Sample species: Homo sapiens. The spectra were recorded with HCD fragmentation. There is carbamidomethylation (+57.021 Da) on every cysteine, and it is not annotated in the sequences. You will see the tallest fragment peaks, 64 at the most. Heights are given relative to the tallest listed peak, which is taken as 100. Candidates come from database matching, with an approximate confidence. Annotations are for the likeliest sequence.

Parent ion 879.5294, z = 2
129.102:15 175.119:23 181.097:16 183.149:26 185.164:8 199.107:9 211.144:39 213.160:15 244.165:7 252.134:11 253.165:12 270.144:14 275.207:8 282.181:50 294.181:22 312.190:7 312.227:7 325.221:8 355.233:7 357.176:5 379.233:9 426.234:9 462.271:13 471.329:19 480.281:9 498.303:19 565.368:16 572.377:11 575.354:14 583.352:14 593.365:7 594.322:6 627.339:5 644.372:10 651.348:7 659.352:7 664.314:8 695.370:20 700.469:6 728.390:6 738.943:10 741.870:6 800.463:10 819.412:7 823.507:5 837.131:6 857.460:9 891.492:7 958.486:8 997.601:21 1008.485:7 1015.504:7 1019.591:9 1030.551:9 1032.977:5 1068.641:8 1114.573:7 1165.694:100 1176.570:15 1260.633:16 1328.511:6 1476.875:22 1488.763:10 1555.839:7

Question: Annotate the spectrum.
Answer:
m/z 129.10: y1-H2O
m/z 181.10: PT-H2O internal
m/z 183.15: a2
m/z 199.11: PT internal
m/z 211.14: b2
m/z 252.13: APT-H2O internal
m/z 270.14: APT internal
m/z 275.21: y2
m/z 282.18: b3
m/z 294.18: PTI-H2O internal
m/z 312.19: PTI internal
m/z 325.22: PVK internal
m/z 379.23: b4
m/z 426.23: PAEK internal
m/z 462.27: b5-H2O
m/z 471.33: y4
m/z 480.28: b5
m/z 565.37: a6
m/z 572.38: y5
m/z 575.35: b6-H2O
m/z 583.35: y11^2
m/z 593.37: b6
m/z 594.32: PAPAEK internal
m/z 644.37: b13^2
m/z 700.47: y6
m/z 738.94: y14^2
m/z 997.60: y9
m/z 1068.64: y10
m/z 1165.69: y11
m/z 1476.88: y14

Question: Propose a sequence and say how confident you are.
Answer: PLAPTIPAPAEKTPVKK
Probability correct: 99%

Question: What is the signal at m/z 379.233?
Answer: You are looking at b4 at m/z 379.233, which corresponds to the first 4 residues (PLAP), charge 1+.

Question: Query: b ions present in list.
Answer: b2, b3, b4, b5, b6 and b13.

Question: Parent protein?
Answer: Histone H1.3 (H1-3, P16402), residues 6 to 22.

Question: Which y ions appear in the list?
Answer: y2, y4, y5, y6, y9, y10, y11 and y14.